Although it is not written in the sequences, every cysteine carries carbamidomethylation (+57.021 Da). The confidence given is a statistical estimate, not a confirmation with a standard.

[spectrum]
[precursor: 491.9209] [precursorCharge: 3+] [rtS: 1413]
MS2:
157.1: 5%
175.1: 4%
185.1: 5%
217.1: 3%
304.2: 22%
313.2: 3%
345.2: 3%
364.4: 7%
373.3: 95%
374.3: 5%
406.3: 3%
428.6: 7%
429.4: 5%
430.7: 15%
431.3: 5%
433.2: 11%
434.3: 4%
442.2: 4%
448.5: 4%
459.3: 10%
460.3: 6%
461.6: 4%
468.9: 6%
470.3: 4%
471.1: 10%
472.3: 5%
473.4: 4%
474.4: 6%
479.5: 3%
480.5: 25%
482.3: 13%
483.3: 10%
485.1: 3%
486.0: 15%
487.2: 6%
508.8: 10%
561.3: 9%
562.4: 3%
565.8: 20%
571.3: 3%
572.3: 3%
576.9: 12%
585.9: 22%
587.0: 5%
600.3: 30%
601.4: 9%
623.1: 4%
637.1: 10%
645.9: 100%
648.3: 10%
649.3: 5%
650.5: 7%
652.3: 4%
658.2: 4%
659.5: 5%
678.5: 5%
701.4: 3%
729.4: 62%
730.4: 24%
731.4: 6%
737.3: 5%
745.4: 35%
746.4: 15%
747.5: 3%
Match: RLCGLEPSKEER [almost certain]
Modifications: only the fixed ones
Formula: C60H104N20O21S
Calculated mass: 1472.7406 Da
Precursor neutral mass: 1472.741 Da
Assignments:
- y(1)-H2O, 157.1
- y(1), 175.1
- y(2), 304.2
- y(6)(2+), 373.3
- y(3), 433.2
- y(3)+i, 434.3
- a(4), 459.3
- y(4), 561.3
- y(4)+i, 562.4
- b(10)-H2O(2+), 576.9
- b(10)(2+), 585.9
- b(5), 600.3
- b(5)+i, 601.4
- y(5), 648.3
- y(5)+i, 649.3
- y(11)(2+), 659.5
- b(6), 729.4
- b(6)+i, 730.4
- y(6), 745.4
- y(6)+i, 746.4

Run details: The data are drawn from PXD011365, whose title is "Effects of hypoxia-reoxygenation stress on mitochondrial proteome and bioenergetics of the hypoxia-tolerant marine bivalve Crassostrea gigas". The analysed material came from Magallana gigas. Recorded for this sample: material: gill mitochondria; extract: phosphoprotein-enriched mitochondrial proteins. Protease used: trypsin. The fragments were produced by CID. Expect fragment mass errors of up to 0.5 m/z.